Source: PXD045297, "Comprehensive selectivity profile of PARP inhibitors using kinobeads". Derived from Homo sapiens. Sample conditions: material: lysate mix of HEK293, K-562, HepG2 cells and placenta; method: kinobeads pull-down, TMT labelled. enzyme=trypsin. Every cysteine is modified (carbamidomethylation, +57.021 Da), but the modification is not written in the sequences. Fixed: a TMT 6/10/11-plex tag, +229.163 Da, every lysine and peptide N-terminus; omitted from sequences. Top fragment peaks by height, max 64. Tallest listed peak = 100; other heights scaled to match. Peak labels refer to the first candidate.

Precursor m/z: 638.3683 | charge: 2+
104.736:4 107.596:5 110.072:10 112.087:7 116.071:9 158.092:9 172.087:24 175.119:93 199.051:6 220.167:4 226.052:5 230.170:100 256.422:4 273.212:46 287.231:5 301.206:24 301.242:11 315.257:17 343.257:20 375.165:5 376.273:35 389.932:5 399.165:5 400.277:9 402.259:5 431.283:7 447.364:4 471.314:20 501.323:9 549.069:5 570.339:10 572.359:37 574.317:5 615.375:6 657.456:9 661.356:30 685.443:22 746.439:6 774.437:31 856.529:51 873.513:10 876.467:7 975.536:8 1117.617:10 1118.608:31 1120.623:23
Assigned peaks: 175.119 [y(1) +R] | 615.375 [y(5)] | 876.467 [y(7) +TC] | 975.536 [y(8) +V] | 301.206 [b(1) +A] | 400.277 [b(2) +V] | 501.323 [b(3) +T] | 661.356 [b(4) +C] | 774.437 [b(5) +L] | 873.513 [b(6) +V] | 158.092 [y(1)-NH3] | 273.212 [a(1)] | 746.439 [a(5)] | 112.087 [imm R-NH3] | 230.170 [whole tag]
Candidate peptides:
* AVTCLVIDR (very strong, 99%)
Modifications: only the fixed ones; Monoisotopic mass: 1274.7219 Da; Backbone bonds with an ion: 7 of 8; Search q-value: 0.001; Source protein: cGMP-dependent protein kinase 1 (PRKG1, Q13976); Location: 310-318; Protein's organism: Homo sapiens; Specificity: one end was not made by the enzyme